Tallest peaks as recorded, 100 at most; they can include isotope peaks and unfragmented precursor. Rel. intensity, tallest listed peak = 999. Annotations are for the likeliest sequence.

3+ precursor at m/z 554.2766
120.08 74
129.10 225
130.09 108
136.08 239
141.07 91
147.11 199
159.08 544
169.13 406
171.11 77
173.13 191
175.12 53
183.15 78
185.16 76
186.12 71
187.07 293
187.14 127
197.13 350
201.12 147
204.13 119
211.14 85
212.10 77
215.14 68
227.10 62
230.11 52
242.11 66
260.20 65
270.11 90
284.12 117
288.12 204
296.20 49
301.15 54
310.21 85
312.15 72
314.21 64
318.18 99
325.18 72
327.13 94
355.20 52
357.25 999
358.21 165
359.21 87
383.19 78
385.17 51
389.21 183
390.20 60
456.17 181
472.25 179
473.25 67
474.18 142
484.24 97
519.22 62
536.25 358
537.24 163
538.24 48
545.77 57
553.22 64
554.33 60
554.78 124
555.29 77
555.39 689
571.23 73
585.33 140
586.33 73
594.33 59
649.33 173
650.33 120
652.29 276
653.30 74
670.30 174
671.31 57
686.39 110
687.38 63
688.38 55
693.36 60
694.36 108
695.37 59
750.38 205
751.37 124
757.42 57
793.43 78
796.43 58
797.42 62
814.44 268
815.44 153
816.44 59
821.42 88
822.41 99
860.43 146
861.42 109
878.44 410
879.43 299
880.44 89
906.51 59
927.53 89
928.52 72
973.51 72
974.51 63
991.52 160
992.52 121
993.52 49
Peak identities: 159.08 -> a2, 878.44 -> y9, 169.13 -> internal PV-CO, 536.25 -> y5, 197.13 -> internal PV, 187.07 -> b2, 652.29 -> b7-H2O, 814.44 -> y9-CH4SO, 129.10 -> y1-H2O, 750.38 -> y7, 288.12 -> b3, 147.11 -> y1, 389.21 -> y4, 456.17 -> b5-H2O, 472.25 -> y5-CH4SO, 670.30 -> b7, 649.33 -> y6, 991.52 -> y10, 815.44 -> y9-CH4SO 13C, 860.43 -> y9-H2O, 474.18 -> b5, 585.33 -> y6-CH4SO, 187.14 -> internal TI-CO, 992.52 -> y10 13C, 650.33 -> y13-NH3(2+), 204.13 -> y2, 284.12 -> internal GEP, 686.39 -> y7-CH4SO, 861.42 -> y9-NH3, 130.09 -> y1-NH3, 318.18 -> y3, 327.13 -> b4-H2O, 270.11 -> b3-H2O, 927.53 -> y10-CH4SO, 821.42 -> y8, 310.21 -> internal PVI, 383.19 -> internal GEPV, 171.11 -> internal IG, 212.10 -> internal ATG-H2O, 653.30 -> b7-H2O 13C, 571.23 -> b6, 973.51 -> y10-H2O, 186.12 -> y2-H2O, 215.14 -> internal TI, 974.51 -> y10-H2O 13C, 519.22 -> y5-NH3, 227.10 -> internal EP, 594.33 -> y12(2+), 816.44 -> y9-CH4SO 13C2, 757.42 -> y8-CH4SO, 671.31 -> b7 13C, 301.15 -> y3-NH3, 230.11 -> internal ATG, 993.52 -> y10 13C2
Proposed peptide: DATGEPVIGATIM(ox)ANGK
Certainty: 99%
Modified residues: oxidation on M13
Chemical formula: C69H117N19O26S
Calculated mass: 1659.8138 Da
Share of listed intensity explained: 59%
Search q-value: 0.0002
Protein's organism: Segatella baroniae

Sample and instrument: Derived from Segatella baroniae B14. The sample: strain: B14; material: cells; medium: M2-B. Proteolytic enzyme: trypsin. Acquisition details: instrument Q Exactive HF, fragmentation HCD.